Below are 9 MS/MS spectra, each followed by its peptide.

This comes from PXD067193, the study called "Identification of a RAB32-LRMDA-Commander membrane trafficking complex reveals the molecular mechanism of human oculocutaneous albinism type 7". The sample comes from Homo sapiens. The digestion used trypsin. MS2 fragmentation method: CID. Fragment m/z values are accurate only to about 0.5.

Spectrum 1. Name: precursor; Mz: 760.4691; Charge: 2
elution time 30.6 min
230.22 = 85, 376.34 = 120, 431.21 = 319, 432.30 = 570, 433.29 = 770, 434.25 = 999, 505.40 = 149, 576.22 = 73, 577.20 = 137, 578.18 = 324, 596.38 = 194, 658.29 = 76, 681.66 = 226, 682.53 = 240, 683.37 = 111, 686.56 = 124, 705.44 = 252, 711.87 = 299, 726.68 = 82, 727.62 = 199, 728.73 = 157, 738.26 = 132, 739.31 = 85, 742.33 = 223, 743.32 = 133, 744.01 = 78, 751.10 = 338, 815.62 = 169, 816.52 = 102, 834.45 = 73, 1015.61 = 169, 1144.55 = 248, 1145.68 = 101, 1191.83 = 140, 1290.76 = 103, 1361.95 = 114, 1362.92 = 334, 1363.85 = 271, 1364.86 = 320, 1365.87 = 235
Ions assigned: [(376.34, "y(1)"), (505.40, "y(2)"), (705.44, "y(4)"), (834.45, "y(5)"), (1191.83, "y(6)"), (596.38, "y(6)^2"), (686.56, "b(2)"), (815.62, "b(3)"), (1015.61, "b(5)"), (751.10, "precursor-H2O^2")]
Top candidate: (tmt)-VK(tmt)EAEEK(tmt)
ID confidence: 95%
Precursor error: +0.7 ppm
Bond coverage: 5 of 6

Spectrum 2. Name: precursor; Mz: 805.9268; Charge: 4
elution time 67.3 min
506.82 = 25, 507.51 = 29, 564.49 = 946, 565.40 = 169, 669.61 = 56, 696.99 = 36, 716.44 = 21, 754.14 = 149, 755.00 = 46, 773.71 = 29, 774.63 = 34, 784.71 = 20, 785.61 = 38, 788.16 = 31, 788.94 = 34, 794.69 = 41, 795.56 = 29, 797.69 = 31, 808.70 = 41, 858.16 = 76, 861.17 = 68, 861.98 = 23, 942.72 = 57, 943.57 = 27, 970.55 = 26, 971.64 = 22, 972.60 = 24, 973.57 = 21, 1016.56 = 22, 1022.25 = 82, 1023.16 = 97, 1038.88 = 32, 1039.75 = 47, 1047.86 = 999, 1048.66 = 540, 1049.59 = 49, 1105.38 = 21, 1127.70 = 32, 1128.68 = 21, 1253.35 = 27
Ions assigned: [(754.14, "y(16)^2"), (861.17, "y(18)^2"), (942.72, "y(19)^2"), (1047.86, "y(21)^2"), (1253.35, "y(25)^2"), (716.44, "b(2)"), (506.82, "b(5)^2"), (1127.70, "b(6)"), (564.49, "b(6)^2"), (785.61, "a(3)"), (1128.68, "b(6) 13C")]
Top candidate: (tmt)-EK(tmt)PAQDPLYDVPNASGGQAGGPQRPGR
ID confidence: 90%
Precursor error: -0.3 ppm
Bond coverage: 6 of 26

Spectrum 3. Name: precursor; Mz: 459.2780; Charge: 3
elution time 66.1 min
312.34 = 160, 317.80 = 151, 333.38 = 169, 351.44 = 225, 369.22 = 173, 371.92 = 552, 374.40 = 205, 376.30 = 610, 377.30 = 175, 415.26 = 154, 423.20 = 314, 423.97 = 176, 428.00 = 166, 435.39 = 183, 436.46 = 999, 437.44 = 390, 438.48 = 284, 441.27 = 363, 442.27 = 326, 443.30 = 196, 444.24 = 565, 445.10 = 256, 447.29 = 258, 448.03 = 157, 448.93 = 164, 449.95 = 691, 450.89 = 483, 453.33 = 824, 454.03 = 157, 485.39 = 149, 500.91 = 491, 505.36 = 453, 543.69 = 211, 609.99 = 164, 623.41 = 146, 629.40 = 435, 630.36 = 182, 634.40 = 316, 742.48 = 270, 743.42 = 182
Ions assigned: [(376.30, "y(1)"), (505.36, "y(2)"), (634.40, "y(3)"), (317.80, "y(3)^2"), (374.40, "y(4)^2"), (629.40, "b(4)"), (742.48, "b(5)"), (371.92, "b(5)^2"), (436.46, "b(6)^2"), (500.91, "b(7)^2"), (453.33, "precursor-H2O^3"), (377.30, "y(1) 13C"), (630.36, "b(4) 13C")]
Top candidate: (tmt)-SQALLEEK(tmt)
ID confidence: 98%
Precursor error: -0.2 ppm
Bond coverage: 4 of 7

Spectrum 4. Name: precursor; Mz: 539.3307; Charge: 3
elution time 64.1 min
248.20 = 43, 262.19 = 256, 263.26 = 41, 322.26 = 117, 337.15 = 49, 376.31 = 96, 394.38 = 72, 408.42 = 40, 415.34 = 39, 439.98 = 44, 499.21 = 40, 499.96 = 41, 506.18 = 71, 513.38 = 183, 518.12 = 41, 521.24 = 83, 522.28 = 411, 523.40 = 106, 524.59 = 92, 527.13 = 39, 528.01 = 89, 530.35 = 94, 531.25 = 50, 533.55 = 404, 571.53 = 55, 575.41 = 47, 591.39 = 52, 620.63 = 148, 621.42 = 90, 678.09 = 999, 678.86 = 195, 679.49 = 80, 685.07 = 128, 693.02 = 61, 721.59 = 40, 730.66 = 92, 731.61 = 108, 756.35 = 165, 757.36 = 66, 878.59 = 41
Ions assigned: [(262.19, "y(2)"), (506.18, "y(4)"), (415.34, "y(7)^2"), (394.38, "b(3)^2"), (620.63, "b(7)^2"), (678.09, "b(8)^2"), (721.59, "b(9)^2"), (533.55, "precursor-H2O^3")]
Top candidate: (tmt)-K(tmt)LSPIIEDSR
ID confidence: 95%
Precursor error: -0.5 ppm
Bond coverage: 5 of 9

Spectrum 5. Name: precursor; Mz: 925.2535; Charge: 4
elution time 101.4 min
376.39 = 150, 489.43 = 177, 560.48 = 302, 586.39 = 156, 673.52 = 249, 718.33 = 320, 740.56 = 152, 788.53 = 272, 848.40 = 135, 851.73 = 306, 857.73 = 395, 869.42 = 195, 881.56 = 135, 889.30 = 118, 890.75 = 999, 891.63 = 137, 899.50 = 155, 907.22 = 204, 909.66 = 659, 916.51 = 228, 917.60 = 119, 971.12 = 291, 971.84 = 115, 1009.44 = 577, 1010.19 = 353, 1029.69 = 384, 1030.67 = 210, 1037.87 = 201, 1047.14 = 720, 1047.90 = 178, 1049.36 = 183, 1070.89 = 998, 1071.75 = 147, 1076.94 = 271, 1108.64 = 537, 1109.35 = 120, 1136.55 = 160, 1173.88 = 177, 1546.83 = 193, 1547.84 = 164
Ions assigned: [(376.39, "y(1)"), (489.43, "y(2)"), (560.48, "y(3)"), (673.52, "y(4)"), (788.53, "y(5)"), (916.51, "y(6)"), (1029.69, "y(7)"), (1076.94, "y(15)^2"), (718.33, "y(15)^3"), (1546.83, "b(12)"), (1109.35, "b(16)^2"), (1173.88, "b(17)^2"), (857.73, "b(19)^3"), (890.75, "b(20)^3"), (971.12, "b(22)^3"), (1009.44, "b(23)^3"), (1047.14, "b(24)^3"), (1070.89, "b(25)^3"), (899.50, "b(6)-H2O"), (1030.67, "y(7) 13C"), (1547.84, "b(12) 13C")]
Top candidate: (tmt)-EM(ox)GQLIVQSAEDPEK(tmt)SESHVIQDIALK(tmt)
ID confidence: 99%
Precursor error: -0.1 ppm
Bond coverage: 11 of 26

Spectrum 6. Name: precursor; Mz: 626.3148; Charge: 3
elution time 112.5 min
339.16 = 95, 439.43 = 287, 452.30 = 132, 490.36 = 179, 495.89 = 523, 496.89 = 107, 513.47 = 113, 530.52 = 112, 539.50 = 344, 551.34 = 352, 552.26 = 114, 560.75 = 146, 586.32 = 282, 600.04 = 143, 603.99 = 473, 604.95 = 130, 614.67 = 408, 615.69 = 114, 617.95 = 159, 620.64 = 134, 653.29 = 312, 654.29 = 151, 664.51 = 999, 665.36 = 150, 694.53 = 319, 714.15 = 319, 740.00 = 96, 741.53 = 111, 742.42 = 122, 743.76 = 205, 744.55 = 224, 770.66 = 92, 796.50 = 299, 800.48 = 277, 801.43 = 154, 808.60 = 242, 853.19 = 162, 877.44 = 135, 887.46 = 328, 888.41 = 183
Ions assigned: [(490.36, "y(4)"), (653.29, "y(5)"), (800.48, "y(6)"), (887.46, "y(7)"), (877.44, "b(5)"), (495.89, "b(6)^2"), (539.50, "b(7)^2"), (694.53, "b(9)^2"), (808.60, "b(11)^2"), (530.52, "b(7)-H2O^2"), (603.99, "b(8)-H2O^2"), (654.29, "y(5) 13C"), (801.43, "y(6) 13C"), (888.41, "y(7) 13C")]
Top candidate: (tmt)-DFEQQLSFYVESR
ID confidence: 90%
Precursor error: +1.1 ppm
Bond coverage: 6 of 12

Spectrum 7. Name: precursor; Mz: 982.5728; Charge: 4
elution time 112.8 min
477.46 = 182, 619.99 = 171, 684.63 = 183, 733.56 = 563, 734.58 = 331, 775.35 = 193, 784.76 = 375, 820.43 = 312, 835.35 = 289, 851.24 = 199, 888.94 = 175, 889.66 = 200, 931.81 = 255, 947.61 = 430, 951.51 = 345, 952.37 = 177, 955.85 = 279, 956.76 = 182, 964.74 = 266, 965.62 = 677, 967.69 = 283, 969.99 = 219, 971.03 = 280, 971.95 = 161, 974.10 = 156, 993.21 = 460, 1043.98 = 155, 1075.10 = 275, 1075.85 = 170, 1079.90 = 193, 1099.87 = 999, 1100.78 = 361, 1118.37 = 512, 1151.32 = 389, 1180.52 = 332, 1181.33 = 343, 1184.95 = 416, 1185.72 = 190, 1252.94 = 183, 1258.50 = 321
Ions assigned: [(477.46, "y(2)"), (820.43, "y(5)"), (951.51, "y(6)"), (1043.98, "y(14)^2"), (1079.90, "y(15)^2"), (1180.52, "y(17)^2"), (619.99, "b(8)^2"), (684.63, "b(9)^2"), (784.76, "b(11)^2"), (835.35, "b(12)^2"), (1099.87, "b(15)^2"), (733.56, "b(15)^3"), (851.24, "b(18)^3"), (888.94, "b(19)^3"), (931.81, "b(20)^3"), (993.21, "b(22)^3"), (1075.10, "b(24)^3"), (1118.37, "b(25)^3"), (1151.32, "b(26)^3"), (1184.95, "b(27)^3"), (952.37, "y(6) 13C")]
Top candidate: (tmt)-TSPK(tmt)PAVVETVTTAK(tmt)PQQIQALMDEVTK(tmt)
ID confidence: 99%
Precursor error: +1.2 ppm
Bond coverage: 16 of 27

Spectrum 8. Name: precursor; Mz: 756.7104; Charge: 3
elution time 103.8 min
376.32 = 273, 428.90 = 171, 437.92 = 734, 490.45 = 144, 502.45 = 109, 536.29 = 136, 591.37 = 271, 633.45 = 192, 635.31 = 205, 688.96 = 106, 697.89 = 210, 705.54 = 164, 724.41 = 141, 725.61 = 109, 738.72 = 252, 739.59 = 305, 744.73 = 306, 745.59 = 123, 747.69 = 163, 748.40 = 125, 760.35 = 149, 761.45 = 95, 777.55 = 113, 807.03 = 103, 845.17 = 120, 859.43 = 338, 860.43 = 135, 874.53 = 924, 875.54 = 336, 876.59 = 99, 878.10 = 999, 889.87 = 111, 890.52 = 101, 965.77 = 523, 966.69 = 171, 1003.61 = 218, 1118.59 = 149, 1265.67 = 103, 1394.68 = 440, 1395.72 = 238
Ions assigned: [(376.32, "y(1)"), (490.45, "y(2)"), (591.37, "y(3)"), (777.55, "y(4)"), (874.53, "y(5)"), (437.92, "y(5)^2"), (1003.61, "y(6)"), (705.54, "y(10)^2"), (760.35, "b(5)"), (859.43, "b(6)"), (1118.59, "b(9)"), (1394.68, "b(11)"), (697.89, "b(11)^2"), (889.87, "b(14)^2"), (688.96, "b(11)-H2O^2"), (502.45, "b(8)^2 or y(6)^2"), (633.45, "b(10)^2 or y(8)^2"), (1265.67, "y(8) or b(10)"), (761.45, "b(5) 13C"), (860.43, "b(6) 13C"), (875.54, "y(5) 13C"), (1395.72, "b(11) 13C")]
Top candidate: (tmt)-DDNSVVGSDFEPWTNK(tmt)
ID confidence: 99%
Precursor error: -0.8 ppm
Bond coverage: 9 of 15

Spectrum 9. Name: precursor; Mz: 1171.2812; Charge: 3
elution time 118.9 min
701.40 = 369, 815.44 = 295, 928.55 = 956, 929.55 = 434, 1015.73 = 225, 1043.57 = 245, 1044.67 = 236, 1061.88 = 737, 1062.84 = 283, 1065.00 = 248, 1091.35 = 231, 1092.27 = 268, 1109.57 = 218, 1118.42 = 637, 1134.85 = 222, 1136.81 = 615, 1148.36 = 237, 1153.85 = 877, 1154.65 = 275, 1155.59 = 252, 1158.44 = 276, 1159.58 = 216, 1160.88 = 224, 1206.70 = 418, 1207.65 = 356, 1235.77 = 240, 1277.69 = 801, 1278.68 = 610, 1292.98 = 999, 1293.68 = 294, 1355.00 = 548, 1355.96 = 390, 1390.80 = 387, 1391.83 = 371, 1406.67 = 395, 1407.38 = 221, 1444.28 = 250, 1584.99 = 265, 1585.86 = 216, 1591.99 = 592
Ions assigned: [(701.40, "y(7)"), (815.44, "y(8)"), (928.55, "y(9)"), (1043.57, "y(10)"), (1206.70, "y(11)"), (1277.69, "y(12)"), (1390.80, "y(13)"), (1061.88, "b(19)^2"), (1118.42, "b(20)^2"), (1153.85, "b(21)^2"), (1292.98, "b(23)^2"), (1406.67, "b(25)^2"), (929.55, "y(9) 13C"), (1207.65, "y(11) 13C"), (1278.68, "y(12) 13C"), (1391.83, "y(13) 13C")]
Top candidate: (tmt)-TPVVTGTGPNFSLGELQGHLAYDLNPASTGLR
ID confidence: 90%
Precursor error: -2.6 ppm
Bond coverage: 7 of 31